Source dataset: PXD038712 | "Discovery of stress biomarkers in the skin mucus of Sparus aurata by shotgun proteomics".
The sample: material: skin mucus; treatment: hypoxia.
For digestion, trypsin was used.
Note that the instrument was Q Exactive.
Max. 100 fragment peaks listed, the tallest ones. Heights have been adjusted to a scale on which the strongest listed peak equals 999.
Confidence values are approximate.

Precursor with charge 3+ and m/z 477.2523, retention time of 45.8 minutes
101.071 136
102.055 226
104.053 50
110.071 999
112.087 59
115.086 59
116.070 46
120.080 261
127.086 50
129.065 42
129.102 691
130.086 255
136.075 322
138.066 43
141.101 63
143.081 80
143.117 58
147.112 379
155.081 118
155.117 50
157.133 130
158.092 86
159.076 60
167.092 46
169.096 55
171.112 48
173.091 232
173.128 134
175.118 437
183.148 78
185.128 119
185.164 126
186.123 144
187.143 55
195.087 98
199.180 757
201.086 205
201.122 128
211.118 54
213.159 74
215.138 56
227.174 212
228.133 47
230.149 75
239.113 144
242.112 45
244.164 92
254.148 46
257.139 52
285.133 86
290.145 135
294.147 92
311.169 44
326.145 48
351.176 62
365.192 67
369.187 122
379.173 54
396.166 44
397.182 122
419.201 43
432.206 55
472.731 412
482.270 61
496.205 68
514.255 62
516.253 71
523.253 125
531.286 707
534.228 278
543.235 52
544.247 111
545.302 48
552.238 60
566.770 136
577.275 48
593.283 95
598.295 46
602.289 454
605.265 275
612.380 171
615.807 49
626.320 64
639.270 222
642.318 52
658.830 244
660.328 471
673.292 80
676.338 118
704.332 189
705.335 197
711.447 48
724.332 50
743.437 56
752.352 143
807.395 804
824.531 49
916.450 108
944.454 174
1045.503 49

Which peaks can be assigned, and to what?
102.055 immonium E | 110.071 immonium H | 112.087 immonium R-NH3 | 120.080 immonium F | 157.133 LA-CO internal | 158.092 y1-NH3 | 159.076 AS internal | 175.118 y1 | 185.128 LA internal | 199.180 a2 | 211.118 TH-CO internal | 227.174 b2 | 239.113 TH internal | 257.139 y5-H2O++ | 285.133 HF internal | 326.145 STH internal | 397.182 ASTH internal | 472.731 y8++ | 514.255 y5-NH3 | 523.253 y9++ | 531.286 y5 | 566.770 y10++ | 593.283 y11-H2O++ | 602.289 y11++ | 642.318 y6-H2O | 658.830 y12++ | 660.328 y6 | 807.395 y7 | 944.454 y8 | 1045.503 y9

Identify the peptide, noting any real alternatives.
ILASTHFEPTSAR - almost certain, 99%
Probably co-isolated: RFDDAVVQSDM[Oxidation]K, 3+, precursor 476.23. Ions: 147.112 y1 | 294.147 y2 | 419.201 b3 | 496.205 y4 | 534.228 b4 | 605.265 b5 | 704.332 b6